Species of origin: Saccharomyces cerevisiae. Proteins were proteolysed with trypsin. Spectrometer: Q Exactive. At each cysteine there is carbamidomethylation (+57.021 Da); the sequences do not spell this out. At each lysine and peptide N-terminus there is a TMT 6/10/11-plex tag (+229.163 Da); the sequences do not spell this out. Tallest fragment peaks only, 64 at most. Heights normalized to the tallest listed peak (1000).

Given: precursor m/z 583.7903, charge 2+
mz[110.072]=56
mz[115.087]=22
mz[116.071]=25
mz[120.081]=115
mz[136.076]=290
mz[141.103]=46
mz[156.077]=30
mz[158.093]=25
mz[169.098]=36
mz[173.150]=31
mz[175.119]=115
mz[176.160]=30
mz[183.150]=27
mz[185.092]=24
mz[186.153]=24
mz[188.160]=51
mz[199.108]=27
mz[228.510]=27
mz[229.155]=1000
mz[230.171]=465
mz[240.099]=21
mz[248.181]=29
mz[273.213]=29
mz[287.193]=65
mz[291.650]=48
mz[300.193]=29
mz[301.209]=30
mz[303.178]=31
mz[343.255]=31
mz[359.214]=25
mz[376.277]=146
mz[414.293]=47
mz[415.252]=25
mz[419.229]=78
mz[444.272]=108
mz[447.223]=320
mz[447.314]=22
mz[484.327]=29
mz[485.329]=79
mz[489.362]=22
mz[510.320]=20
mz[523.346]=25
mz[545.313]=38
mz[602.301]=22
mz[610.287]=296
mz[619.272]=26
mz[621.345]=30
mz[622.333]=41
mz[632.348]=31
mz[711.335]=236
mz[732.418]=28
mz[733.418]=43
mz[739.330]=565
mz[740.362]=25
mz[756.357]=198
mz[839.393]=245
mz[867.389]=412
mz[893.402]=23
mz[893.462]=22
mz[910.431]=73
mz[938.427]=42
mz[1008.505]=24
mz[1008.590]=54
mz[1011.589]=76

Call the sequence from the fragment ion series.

Precursor record: m/z 583.7903 | charge 2+ | neutral mass 1165.566 Da.

Start at 1.007 (a proton) and follow the b series from the N-terminus:
b1 287.193: +286.186 = G with the terminal +229.16
b2 447.223: +160.030 = C(+57.02)
b3 610.287: +163.064 = Y
b4 739.330: +129.043 = E
b5 867.389: +128.059 = Q
b6 938.427: +71.038 = A
Step from the last b ion to MH+ less water: 210.14 = tentatively L/I + P, order unknown

Sequence with mass gaps: GCYEQA[210.14].

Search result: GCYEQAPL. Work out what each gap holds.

210.14: PL, 210.137 by calculation
Peptide mass: 1165.564 Da (calculated).

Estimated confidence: 0.98
Labelled peaks: 136.076 = Imm-Y | 141.103 = internal AP-CO | 169.098 = internal AP | 229.155 = y(2)+ | 230.171 = whole tag | 287.193 = b(1)+ | 300.193 = y(3)+ | 419.229 = a(2)+ | 447.223 = b(2)+ | 610.287 = b(3)+ | 711.335 = a(4)+ | 739.330 = b(4)+ | 839.393 = a(5)+ | 867.389 = b(5)+ | 910.431 = a(6)+ | 938.427 = b(6)+